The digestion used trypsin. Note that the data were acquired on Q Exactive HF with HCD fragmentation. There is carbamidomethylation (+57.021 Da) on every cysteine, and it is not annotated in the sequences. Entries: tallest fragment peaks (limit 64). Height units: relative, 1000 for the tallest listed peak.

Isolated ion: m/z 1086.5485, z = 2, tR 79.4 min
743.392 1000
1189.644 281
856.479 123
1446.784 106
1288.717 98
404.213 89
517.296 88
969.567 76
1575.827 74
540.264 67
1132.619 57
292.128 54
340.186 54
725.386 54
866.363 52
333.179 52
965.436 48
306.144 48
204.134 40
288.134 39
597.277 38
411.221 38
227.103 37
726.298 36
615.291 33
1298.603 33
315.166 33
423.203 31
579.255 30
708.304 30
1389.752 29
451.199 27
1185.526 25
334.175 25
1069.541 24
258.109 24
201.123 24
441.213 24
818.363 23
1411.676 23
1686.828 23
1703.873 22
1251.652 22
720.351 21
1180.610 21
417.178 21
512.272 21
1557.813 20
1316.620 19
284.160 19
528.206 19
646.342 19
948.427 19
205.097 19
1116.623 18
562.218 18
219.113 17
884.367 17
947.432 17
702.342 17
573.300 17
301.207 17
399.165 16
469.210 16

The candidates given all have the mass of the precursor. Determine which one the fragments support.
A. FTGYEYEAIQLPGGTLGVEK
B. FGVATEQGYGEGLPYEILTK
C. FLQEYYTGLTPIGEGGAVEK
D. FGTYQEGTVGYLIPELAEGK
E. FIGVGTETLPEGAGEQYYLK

Candidate D, FGTYQEGTVGYLIPELAEGK. Tally of matched b and y ions: 3 for A, 1 for B, 0 for C, 22 for D and 0 for E.

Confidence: 0.99
What each peak is: 201.123 int. TV; 204.134 y2; 205.097 b2; 227.103 int. PE; 258.109 int. QE; 288.134 b3-H2O; 292.128 int. YQ; 306.144 b3; 315.166 y3-H2O; 333.179 y3; 334.175 int. GYL; 340.186 int. IPE; 404.213 y4; 411.221 int. PELA; 441.213 a4; 451.199 b4-H2O; 469.210 b4; 517.296 y5; 540.264 int. PELAE; 579.255 b5-H2O; 597.277 b5; 646.342 y6; 708.304 b6-H2O; 725.386 y7-H2O; 726.298 b6; 743.392 y7; 856.479 y8; 866.363 b8-H2O; 884.367 b8; 965.436 b9-H2O; 969.567 y9; 1132.619 y10; 1185.526 b11-H2O; 1189.644 y11; 1288.717 y12; 1298.603 b12-H2O; 1316.620 b12; 1389.752 y13; 1411.676 b13-H2O; 1446.784 y14; 1557.813 y15-H2O; 1575.827 y15; 1703.873 y16